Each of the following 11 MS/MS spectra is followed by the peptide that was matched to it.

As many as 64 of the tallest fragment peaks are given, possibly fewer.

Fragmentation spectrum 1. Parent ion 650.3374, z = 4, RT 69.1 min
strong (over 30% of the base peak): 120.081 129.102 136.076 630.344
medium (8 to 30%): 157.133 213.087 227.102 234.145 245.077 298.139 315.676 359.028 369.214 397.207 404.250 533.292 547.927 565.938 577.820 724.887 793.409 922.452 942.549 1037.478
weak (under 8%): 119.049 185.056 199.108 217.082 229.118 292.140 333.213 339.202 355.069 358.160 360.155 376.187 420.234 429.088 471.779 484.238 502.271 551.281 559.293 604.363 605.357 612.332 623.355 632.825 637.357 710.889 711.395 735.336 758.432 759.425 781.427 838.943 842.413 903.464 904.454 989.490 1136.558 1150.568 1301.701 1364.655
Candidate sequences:
1. AIKPGHPLQPDFFLDEYPEAVSK (99%)
Molecular formula: C122H180N28O35
Calculated mass: 2597.3166 Da
Intensity explained: 79%
Backbone bonds with an ion: 12 of 22
Neutral mass: 2597.320 Da
Stretches of unproven order: A1-Q9, P10-D11, S22-K23
Fragment assignments:
m/z 234.145: y2
m/z 333.213: y3
m/z 404.250: y4
m/z 533.292: y5
m/z 630.344: y6
m/z 315.676: y6^2+
m/z 793.409: y7
m/z 397.207: y7^2+
m/z 922.452: y8
m/z 1037.478: y9
m/z 1150.568: y10
m/z 942.549: b9
m/z 471.779: b9^2+
m/z 577.820: b11^2+
m/z 1301.701: b12
m/z 724.887: b13^2+
m/z 781.427: b14^2+
m/z 838.943: b15^2+
m/z 903.464: b16^2+
m/z 129.102: y1-H2O
m/z 612.332: y6-H2O
m/z 157.133: a2
m/z 199.108: int. PE-CO
m/z 213.087: int. PD
m/z 217.082: int. DE-CO
m/z 227.102: int. PE
m/z 229.118: int. LD
m/z 245.077: int. DE
m/z 292.140: int. PGH
m/z 298.139: int. PEA
m/z 339.202: int. PLQ
m/z 358.160: int. LDE
m/z 360.155: int. PDF
m/z 376.187: int. FLD
m/z 420.234: int. KPGH
m/z 484.238: int. PEAVS
m/z 551.281: int. PLQPD
m/z 735.336: int. PDFFLD
m/z 120.081: Imm-F
m/z 136.076: Imm-Y

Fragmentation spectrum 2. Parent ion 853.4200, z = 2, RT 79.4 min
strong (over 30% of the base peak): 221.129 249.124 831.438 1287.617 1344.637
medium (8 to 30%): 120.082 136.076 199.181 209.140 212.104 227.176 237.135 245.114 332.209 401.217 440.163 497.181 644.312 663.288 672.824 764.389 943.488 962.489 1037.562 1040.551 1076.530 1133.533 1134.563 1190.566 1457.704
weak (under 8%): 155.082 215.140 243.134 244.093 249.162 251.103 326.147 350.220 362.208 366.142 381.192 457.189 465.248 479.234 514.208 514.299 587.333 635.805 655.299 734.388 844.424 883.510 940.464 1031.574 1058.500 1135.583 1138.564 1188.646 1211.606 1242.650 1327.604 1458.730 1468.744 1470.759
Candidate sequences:
1. TFIGPGGNMPGYLRPE (99%)
Molecular formula: C77H116N20O22S
Calculated mass: 1704.8294 Da
Intensity explained: 61%
Backbone bonds with an ion: 10 of 15
Neutral mass: 1704.825 Da
Stretches of unproven order: T1-F2, N8-M9, G11-Y12, P15-E16
Fragment assignments:
m/z 245.114: y2
m/z 401.217: y3
m/z 514.299: y4
m/z 734.388: y6
m/z 831.438: y7
m/z 1076.530: y9
m/z 1190.566: y11
m/z 1287.617: y12
m/z 644.312: y12^2+
m/z 1344.637: y13
m/z 672.824: y13^2+
m/z 249.124: b2
m/z 362.208: b3
m/z 635.805: y12-NH3^2+
m/z 1327.604: y13-NH3
m/z 221.129: a2
m/z 844.424: parent-H2O^2+
m/z 155.082: int. GP
m/z 212.104: int. GPG
m/z 326.147: int. PGGN
m/z 457.189: int. PGGNM
m/z 587.333: int. PGYLR
m/z 120.082: Imm-F
m/z 136.076: Imm-Y

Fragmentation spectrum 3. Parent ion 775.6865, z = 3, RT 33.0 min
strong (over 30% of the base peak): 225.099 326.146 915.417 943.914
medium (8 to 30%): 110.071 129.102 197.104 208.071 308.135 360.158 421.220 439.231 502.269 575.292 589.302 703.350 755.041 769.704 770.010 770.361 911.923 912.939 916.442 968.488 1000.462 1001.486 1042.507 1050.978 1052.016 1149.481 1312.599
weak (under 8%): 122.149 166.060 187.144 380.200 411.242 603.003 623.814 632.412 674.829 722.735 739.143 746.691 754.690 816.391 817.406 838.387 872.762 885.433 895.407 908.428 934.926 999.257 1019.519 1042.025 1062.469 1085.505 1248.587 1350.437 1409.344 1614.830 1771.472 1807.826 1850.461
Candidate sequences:
1. SHTLPDFSKYSM[+15.9949]PDNSPETR (90%)
Molecular formula: C99H149N27O36S
Calculated mass: 2324.0379 Da
Intensity explained: 61%
Backbone bonds with an ion: 9 of 19
Neutral mass: 2324.038 Da
Stretches of unproven order: S1-H2, P5-Y10, P13-D14, P17-R20
Fragment assignments:
m/z 502.269: y4
m/z 589.302: y5
m/z 703.350: y6
m/z 915.417: y8
m/z 1062.469: y9
m/z 1149.481: y10
m/z 943.914: y16^2+
m/z 1000.462: y17^2+
m/z 1050.978: y18^2+
m/z 225.099: b2
m/z 326.146: b3
m/z 439.231: b4
m/z 911.923: y16-CH4SO^2+
m/z 934.926: y16-H2O^2+
m/z 308.135: b3-H2O
m/z 421.220: b4-H2O
m/z 197.104: a2
m/z 770.010: parent-NH3^3+
m/z 360.158: int. PDF
m/z 110.071: Imm-H

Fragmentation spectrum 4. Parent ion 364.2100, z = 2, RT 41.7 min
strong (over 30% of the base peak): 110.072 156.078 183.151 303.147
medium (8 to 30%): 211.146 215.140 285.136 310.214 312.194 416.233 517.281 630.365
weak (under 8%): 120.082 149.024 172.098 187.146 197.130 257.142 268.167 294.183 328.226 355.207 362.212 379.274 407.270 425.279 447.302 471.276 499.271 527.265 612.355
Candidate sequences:
1. PLTLFH (90%)
Molecular formula: C36H54N8O8
Calculated mass: 726.4065 Da
Intensity explained: 96%
Backbone bonds with an ion: 5 of 5
Neutral mass: 726.405 Da
Stretches of unproven order: none
Fragment assignments:
m/z 156.078: y1
m/z 303.147: y2
m/z 416.233: y3
m/z 517.281: y4
m/z 630.365: y5
m/z 211.146: b2
m/z 312.194: b3
m/z 425.279: b4
m/z 285.136: y2-H2O
m/z 499.271: y4-H2O
m/z 612.355: y5-H2O
m/z 294.183: b3-H2O
m/z 407.270: b4-H2O
m/z 183.151: a2
m/z 355.207: parent-H2O^2+
m/z 187.146: int. LT-CO
m/z 197.130: int. LT-H2O
m/z 215.140: int. LT
m/z 310.214: int. LTL-H2O
m/z 328.226: int. LTL
m/z 362.212: int. TLF
m/z 110.072: Imm-H
m/z 120.082: Imm-F

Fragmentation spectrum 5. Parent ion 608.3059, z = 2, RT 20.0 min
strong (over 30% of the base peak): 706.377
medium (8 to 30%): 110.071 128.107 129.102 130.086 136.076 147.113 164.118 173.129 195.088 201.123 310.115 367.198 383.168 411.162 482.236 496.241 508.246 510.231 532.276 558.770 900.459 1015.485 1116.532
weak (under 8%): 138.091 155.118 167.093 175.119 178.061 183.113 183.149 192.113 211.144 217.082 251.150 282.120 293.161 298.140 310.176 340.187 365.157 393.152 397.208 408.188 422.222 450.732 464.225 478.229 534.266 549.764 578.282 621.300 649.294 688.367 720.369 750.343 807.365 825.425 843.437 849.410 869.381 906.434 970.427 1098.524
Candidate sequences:
1. VTDGHPLEGYK (99%)
Molecular formula: C54H82N14O18
Calculated mass: 1214.5932 Da
Intensity explained: 83%
Backbone bonds with an ion: 9 of 10
Neutral mass: 1214.597 Da
Stretches of unproven order: P6-L7
Fragment assignments:
m/z 147.113: y1
m/z 310.176: y2
m/z 367.198: y3
m/z 496.241: y4
m/z 706.377: y6
m/z 843.437: y7
m/z 422.222: y7^2+
m/z 900.459: y8
m/z 450.732: y8^2+
m/z 1015.485: y9
m/z 508.246: y9^2+
m/z 1116.532: y10
m/z 558.770: y10^2+
m/z 201.123: b2
m/z 510.231: b5
m/z 720.369: b7
m/z 849.410: b8
m/z 906.434: b9
m/z 129.102: y1-H2O
m/z 130.086: y1-NH3
m/z 478.229: y4-H2O
m/z 688.367: y6-H2O
m/z 825.425: y7-H2O
m/z 1098.524: y10-H2O
m/z 549.764: y10-H2O^2+
m/z 183.113: b2-H2O
m/z 298.140: b3-H2O
m/z 173.129: a2
m/z 482.236: a5
m/z 167.093: int. GH-CO
m/z 183.149: int. PL-CO
m/z 195.088: int. GH
m/z 211.144: int. PL
m/z 217.082: int. TD
m/z 310.115: int. DGH
m/z 340.187: int. PLE
m/z 397.208: int. PLEG
m/z 411.162: int. TDGH
m/z 110.071: Imm-H
m/z 136.076: Imm-Y

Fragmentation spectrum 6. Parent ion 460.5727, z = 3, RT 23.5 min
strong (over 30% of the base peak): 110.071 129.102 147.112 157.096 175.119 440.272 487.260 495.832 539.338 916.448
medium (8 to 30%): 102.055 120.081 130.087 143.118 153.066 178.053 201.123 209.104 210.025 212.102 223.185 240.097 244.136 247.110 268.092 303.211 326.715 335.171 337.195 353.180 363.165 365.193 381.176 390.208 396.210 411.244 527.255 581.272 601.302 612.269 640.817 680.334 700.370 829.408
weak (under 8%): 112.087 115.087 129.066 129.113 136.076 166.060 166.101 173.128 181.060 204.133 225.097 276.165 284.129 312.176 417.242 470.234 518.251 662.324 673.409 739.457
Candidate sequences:
1. VGVAHSEVNPNTR (99%)
Molecular formula: C57H94N20O20
Calculated mass: 1378.6953 Da
Intensity explained: 51%
Backbone bonds with an ion: 11 of 12
Neutral mass: 1378.696 Da
Stretches of unproven order: V3-A4
Fragment assignments:
m/z 175.119: y1
m/z 276.165: y2
m/z 390.208: y3
m/z 487.260: y4
m/z 244.136: y4^2+
m/z 601.302: y5
m/z 700.370: y6
m/z 829.408: y7
m/z 916.448: y8
m/z 527.255: y9^2+
m/z 640.817: y12^2+
m/z 157.096: b2
m/z 680.334: b7
m/z 470.234: y4-NH3
m/z 518.251: y9-H2O^2+
m/z 662.324: b7-H2O
m/z 129.102: a2
m/z 209.104: int. AH
m/z 212.102: int. NP
m/z 225.097: int. HS
m/z 365.193: int. GVAH
m/z 102.055: Imm-E
m/z 110.071: Imm-H
m/z 112.087: Imm-R-NH3
m/z 129.113: Imm-R

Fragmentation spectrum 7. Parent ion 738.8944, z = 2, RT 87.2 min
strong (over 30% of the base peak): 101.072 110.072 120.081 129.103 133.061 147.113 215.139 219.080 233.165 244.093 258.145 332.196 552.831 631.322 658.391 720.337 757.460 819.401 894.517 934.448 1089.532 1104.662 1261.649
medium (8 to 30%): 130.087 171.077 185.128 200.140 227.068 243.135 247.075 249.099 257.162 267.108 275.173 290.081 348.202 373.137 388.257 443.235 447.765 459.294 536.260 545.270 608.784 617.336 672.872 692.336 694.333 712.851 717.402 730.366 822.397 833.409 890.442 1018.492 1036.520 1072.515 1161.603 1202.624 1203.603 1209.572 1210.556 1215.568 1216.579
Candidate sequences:
1. DQEPLHVAQALQK (99%)
Molecular formula: C64H105N19O21
Calculated mass: 1475.7732 Da
Intensity explained: 54%
Backbone bonds with an ion: 10 of 12
Neutral mass: 1475.774 Da
Stretches of unproven order: D1-Q2, P4-L5
Fragment assignments:
m/z 147.113: y1
m/z 275.173: y2
m/z 388.257: y3
m/z 459.294: y4
m/z 658.391: y6
m/z 757.460: y7
m/z 894.517: y8
m/z 447.765: y8^2+
m/z 1104.662: y10
m/z 552.831: y10^2+
m/z 244.093: b2
m/z 373.137: b3
m/z 720.337: b6
m/z 819.401: b7
m/z 890.442: b8
m/z 1018.492: b9
m/z 1089.532: b10
m/z 545.270: b10^2+
m/z 1202.624: b11
m/z 129.103: y1-H2O
m/z 130.087: y1-NH3
m/z 257.162: y2-H2O
m/z 258.145: y2-NH3
m/z 672.872: y12-NH3^2+
m/z 227.068: b2-NH3
m/z 1072.515: b10-NH3
m/z 536.260: b10-H2O^2+
m/z 692.336: a6
m/z 185.128: int. AL
m/z 348.202: int. PLH
m/z 101.072: Imm-Q
m/z 110.072: Imm-H

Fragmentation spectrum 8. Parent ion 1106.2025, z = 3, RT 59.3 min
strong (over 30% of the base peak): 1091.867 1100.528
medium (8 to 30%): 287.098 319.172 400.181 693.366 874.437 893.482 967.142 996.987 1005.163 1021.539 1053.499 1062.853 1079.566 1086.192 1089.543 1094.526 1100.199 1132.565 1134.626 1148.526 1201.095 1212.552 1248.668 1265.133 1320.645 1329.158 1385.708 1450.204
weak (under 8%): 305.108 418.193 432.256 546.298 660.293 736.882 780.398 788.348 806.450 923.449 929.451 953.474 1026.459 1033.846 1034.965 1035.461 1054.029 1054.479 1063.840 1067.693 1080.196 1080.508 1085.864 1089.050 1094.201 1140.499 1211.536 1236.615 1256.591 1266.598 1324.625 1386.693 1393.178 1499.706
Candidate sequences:
1. [+43.0058]-SSSLNQQGAHSALSSASTSSHNLQSIFNIGSR (99%)
Molecular formula: C135H218N46O52
Calculated mass: 3315.5828 Da
Intensity explained: 72%
Backbone bonds with an ion: 26 of 31
Neutral mass: 3315.586 Da
Stretches of unproven order: S15-A16, S17-T18, S20-H21, G30-R32
Fragment assignments:
m/z 319.172: y3
m/z 432.256: y4
m/z 546.298: y5
m/z 693.366: y6
m/z 806.450: y7
m/z 893.482: y8
m/z 1021.539: y9
m/z 1134.626: y10
m/z 1248.668: y11
m/z 736.882: y13^2+
m/z 780.398: y14^2+
m/z 874.437: y16^2+
m/z 953.474: y18^2+
m/z 996.987: y19^2+
m/z 1089.050: y21^2+
m/z 1132.565: y22^2+
m/z 1201.095: y23^2+
m/z 1236.615: y24^2+
m/z 1265.133: y25^2+
m/z 1329.158: y26^2+
m/z 1393.178: y27^2+
m/z 1450.204: y28^2+
m/z 1033.846: y30^3+
m/z 1062.853: y31^3+
m/z 305.108: b3
m/z 418.193: b4
m/z 660.293: b6
m/z 788.348: b7
m/z 1140.499: b11
m/z 1211.536: b12
m/z 1324.625: b13
m/z 1034.965: b21^2+
m/z 1148.526: b23^2+
m/z 1212.552: b24^2+
m/z 1499.706: b29^2+
m/z 1320.645: y26-NH3^2+
m/z 287.098: b3-H2O
m/z 400.181: b4-H2O
m/z 1035.461: b10-H2O
m/z 1026.459: b21-NH3^2+
m/z 1100.199: parent-H2O^3+
m/z 1100.528: parent-NH3^3+
m/z 1089.543: y21^2+ isotope

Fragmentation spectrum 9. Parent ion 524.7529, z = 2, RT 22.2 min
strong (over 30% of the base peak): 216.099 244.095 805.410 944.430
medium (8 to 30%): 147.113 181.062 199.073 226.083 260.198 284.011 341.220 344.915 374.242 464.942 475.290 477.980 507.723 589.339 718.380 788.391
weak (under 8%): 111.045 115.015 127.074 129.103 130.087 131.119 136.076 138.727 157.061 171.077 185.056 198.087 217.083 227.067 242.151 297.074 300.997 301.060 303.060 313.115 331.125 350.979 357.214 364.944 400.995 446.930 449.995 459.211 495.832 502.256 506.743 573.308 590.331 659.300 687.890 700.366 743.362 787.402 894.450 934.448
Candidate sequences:
1. NESENTNLK (99%)
Molecular formula: C41H69N13O19
Calculated mass: 1047.4833 Da
Intensity explained: 61%
Backbone bonds with an ion: 8 of 8
Neutral mass: 1047.491 Da
Stretches of unproven order: none
Fragment assignments:
m/z 147.113: y1
m/z 260.198: y2
m/z 374.242: y3
m/z 475.290: y4
m/z 589.339: y5
m/z 718.380: y6
m/z 805.410: y7
m/z 934.448: y8
m/z 244.095: b2
m/z 331.125: b3
m/z 129.103: y1-H2O
m/z 130.087: y1-NH3
m/z 357.214: y3-NH3
m/z 700.366: y6-H2O
m/z 787.402: y7-H2O
m/z 788.391: y7-NH3
m/z 459.211: y8-NH3^2+
m/z 226.083: b2-H2O
m/z 227.067: b2-NH3
m/z 313.115: b3-H2O
m/z 216.099: a2
m/z 199.073: int. ES-H2O
m/z 217.083: int. ES

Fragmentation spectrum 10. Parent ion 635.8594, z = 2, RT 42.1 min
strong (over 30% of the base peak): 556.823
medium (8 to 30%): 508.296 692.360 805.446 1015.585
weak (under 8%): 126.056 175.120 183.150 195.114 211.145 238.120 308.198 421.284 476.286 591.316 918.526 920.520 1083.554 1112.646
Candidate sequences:
1. ASPPLITN[+0.9840]VTTR (99%)
Molecular formula: C55H95N15O19
Calculated mass: 1269.6929 Da
Intensity explained: 98%
Backbone bonds with an ion: 8 of 11
Neutral mass: 1269.704 Da
Stretches of unproven order: A1-S2, V9-T11
Fragment assignments:
m/z 175.120: y1
m/z 476.286: y4
m/z 591.316: y5
m/z 692.360: y6
m/z 805.446: y7
m/z 918.526: y8
m/z 1015.585: y9
m/z 508.296: y9^2+
m/z 1112.646: y10
m/z 556.823: y10^2+
m/z 238.120: b3-H2O
m/z 183.150: int. PL-CO
m/z 195.114: int. PP
m/z 211.145: int. PL
m/z 308.198: int. PPL
m/z 421.284: int. PPLI

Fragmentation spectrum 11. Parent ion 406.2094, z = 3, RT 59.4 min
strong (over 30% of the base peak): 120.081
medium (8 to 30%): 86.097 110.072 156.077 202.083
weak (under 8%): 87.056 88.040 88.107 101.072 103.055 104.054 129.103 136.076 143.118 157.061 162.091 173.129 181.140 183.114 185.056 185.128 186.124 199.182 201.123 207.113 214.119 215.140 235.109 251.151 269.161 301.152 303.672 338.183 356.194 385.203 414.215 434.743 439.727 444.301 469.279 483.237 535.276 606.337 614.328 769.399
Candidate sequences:
1. FSNVYHLSIH (99%)
Molecular formula: C57H81N15O15
Calculated mass: 1215.6037 Da
Intensity explained: 89%
Backbone bonds with an ion: 9 of 9
Neutral mass: 1215.606 Da
Stretches of unproven order: none
Fragment assignments:
m/z 156.077: y1
m/z 269.161: y2
m/z 356.194: y3
m/z 469.279: y4
m/z 606.337: y5
m/z 303.672: y5^2+
m/z 769.399: y6
m/z 385.203: y6^2+
m/z 434.743: y7^2+
m/z 535.276: y9^2+
m/z 235.109: b2
m/z 251.151: y2-H2O
m/z 338.183: y3-H2O
m/z 207.113: a2
m/z 173.129: int. LS-CO
m/z 183.114: int. LS-H2O
m/z 186.124: int. NV-CO
m/z 201.123: int. LS
m/z 202.083: int. SN
m/z 214.119: int. NV
m/z 301.152: int. SNV
m/z 414.215: int. YHL
m/z 86.097: Imm-L/I
m/z 87.056: Imm-N
m/z 110.072: Imm-H
m/z 120.081: Imm-F
m/z 136.076: Imm-Y

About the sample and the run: This sample is of Homo sapiens origin. Fragmentation used: HCD.